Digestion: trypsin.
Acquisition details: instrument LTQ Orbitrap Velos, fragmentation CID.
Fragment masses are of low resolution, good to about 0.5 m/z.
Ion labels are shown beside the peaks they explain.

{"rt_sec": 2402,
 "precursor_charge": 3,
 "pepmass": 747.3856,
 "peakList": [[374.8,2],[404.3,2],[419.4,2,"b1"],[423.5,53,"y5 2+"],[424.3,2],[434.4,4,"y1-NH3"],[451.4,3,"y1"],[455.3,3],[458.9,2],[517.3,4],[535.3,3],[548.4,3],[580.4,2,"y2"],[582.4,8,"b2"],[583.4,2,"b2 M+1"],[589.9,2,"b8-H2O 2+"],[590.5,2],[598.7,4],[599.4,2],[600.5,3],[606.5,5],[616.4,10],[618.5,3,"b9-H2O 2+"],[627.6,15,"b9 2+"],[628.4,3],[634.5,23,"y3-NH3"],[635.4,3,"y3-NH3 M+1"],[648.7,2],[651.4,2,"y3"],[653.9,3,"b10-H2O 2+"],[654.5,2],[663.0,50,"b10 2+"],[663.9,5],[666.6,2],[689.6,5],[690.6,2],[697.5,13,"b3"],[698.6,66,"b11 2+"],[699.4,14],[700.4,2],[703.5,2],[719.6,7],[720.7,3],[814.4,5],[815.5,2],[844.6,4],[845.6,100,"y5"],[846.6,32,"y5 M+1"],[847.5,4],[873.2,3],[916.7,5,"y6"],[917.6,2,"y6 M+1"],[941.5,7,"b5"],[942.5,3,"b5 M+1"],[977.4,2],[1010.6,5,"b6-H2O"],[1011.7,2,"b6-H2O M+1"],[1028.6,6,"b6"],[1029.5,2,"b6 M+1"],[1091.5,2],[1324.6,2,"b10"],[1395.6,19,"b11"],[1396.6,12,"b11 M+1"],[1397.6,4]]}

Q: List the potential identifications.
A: (itraq8)-NYDPM(ox)SPAGAAPPAEK(itraq8)
Confidence: firm, 99%

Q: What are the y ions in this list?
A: y1, y2, y3, y5 and y6.

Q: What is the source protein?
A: Poly [ADP-ribose] polymerase (Parp4, A0A096MK99, Rattus norvegicus), residues 91 to 106; the same sequence is also encoded elsewhere (other genes: 1).

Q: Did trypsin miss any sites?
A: There are none.